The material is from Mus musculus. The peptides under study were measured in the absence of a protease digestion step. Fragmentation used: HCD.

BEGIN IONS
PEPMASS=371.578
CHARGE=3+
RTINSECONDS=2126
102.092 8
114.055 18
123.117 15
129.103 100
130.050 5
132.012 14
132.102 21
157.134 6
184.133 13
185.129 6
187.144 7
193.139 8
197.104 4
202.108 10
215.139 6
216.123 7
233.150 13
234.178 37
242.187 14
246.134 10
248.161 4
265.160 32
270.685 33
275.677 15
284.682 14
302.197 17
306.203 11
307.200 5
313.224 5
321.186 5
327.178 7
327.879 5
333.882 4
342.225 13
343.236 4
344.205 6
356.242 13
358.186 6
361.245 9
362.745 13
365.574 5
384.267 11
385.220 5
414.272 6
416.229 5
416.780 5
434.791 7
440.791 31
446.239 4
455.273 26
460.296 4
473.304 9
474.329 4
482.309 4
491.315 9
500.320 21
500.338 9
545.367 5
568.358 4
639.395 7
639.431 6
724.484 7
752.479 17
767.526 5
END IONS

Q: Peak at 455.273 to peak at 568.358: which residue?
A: The peaks are 113.085 apart, matching leucine or isoleucine (L/I) with residue mass 113.084.

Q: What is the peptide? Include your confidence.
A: [+42.0106]-AGRKLALKTI - confident

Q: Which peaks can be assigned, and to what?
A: 114.055 is b1 | 132.102 is y1 | 215.139 is y2-H2O | 233.150 is y2 | 275.677 is b5-H2O++ | 284.682 is b5++ | 313.224 is int(KLA) | 327.178 is b3 | 342.225 is int(GRK) | 343.236 is y3-H2O | 361.245 is y3 | 365.574 is precursor-H2O+++ | 414.272 is int(ALKT) | 440.791 is b8++ | 455.273 is b4 | 474.329 is y4 | 482.309 is b9-H2O++ | 491.315 is b9++ | 500.338 is y9++ | 545.367 is y5 | 568.358 is b5 | 639.395 is b6 | 724.484 is a7 | 752.479 is b7

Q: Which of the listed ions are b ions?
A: b1, b3, b4, b5, b6, b7, b8 and b9.

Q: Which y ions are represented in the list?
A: y1, y2, y3, y4, y5 and y9.